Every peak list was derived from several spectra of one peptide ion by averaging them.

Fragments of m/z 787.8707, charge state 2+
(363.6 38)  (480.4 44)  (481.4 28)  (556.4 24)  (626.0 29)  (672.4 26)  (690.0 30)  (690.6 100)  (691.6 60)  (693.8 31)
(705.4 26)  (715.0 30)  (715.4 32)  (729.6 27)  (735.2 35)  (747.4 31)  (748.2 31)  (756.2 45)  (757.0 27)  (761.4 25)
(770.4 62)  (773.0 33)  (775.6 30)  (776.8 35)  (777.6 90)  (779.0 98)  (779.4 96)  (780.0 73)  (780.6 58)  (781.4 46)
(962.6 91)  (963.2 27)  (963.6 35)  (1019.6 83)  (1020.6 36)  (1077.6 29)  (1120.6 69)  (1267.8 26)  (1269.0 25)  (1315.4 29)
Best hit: FC[Carbamidomethyl]M[Oxidation]TGGQSPIGYLK, probability 99%
Mods: carbamidomethylation on C2 and oxidation on M3 | Molecular formula: C69H107N17O21S2 | Monoisotopic mass: 1573.7269 Da | Matched intensity: 44% | Residues the ladder does not order: F1-C2, G6-Q7, P9-I10, G11-Y12, L13-K14
Matched peaks: y4 (480.4); y6 +PI (690.6); y7 +S (777.6); y9 +GQ (962.6); y10 +G (1019.6); y11 +T (1120.6); y12 +M[Oxidation] (1267.8); b4 (556.4); b12 (1315.4); y6-H2O (672.4); y13-H2O(2+) (705.4); b10-H2O (1077.6); prec-H2O(2+) (779.0); y10 iso1 (1020.6); y12 iso1 (1269.0)

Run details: The material is from Danio rerio. Spectra were acquired by CID fragmentation. The fragment scans are low resolution (about ±0.5 m/z).